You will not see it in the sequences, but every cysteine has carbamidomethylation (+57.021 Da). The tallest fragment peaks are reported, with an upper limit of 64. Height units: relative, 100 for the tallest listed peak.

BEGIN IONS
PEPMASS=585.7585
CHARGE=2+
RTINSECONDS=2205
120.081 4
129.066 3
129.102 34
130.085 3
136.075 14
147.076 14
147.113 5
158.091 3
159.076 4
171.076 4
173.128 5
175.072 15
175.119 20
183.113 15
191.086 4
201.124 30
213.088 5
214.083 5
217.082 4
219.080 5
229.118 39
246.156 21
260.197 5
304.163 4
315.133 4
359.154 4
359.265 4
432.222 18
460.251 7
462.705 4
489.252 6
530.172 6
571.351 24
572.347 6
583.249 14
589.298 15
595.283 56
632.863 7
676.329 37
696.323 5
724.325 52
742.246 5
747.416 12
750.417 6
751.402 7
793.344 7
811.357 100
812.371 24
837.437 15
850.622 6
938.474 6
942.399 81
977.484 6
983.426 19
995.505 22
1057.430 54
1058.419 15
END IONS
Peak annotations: 136.08 (imm. Y), 158.09 (y1-NH3), 175.12 (y1), 191.09 (internal MS-CO), 201.12 (a2), 217.08 (internal SE), 219.08 (internal MS), 229.12 (b2), 304.16 (y2), 432.22 (y3), 462.71 (y7-H2O^2), 595.28 (y4), 724.33 (y5), 793.34 (y6-H2O), 811.36 (y6), 942.40 (y7), 1057.43 (y8)
Best candidate: LDMSEYQER, very strong, 99%
Modified residues: none | Formula: C48H75N13O19S | Precursor error: +0.1 ppm | Matched intensity: 54% | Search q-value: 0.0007 | Measured neutral mass: 1169.502 Da

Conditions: The proteins underwent trypsin digestion. The measurements used Q Exactive as the mass spectrometer and HCD for fragmentation.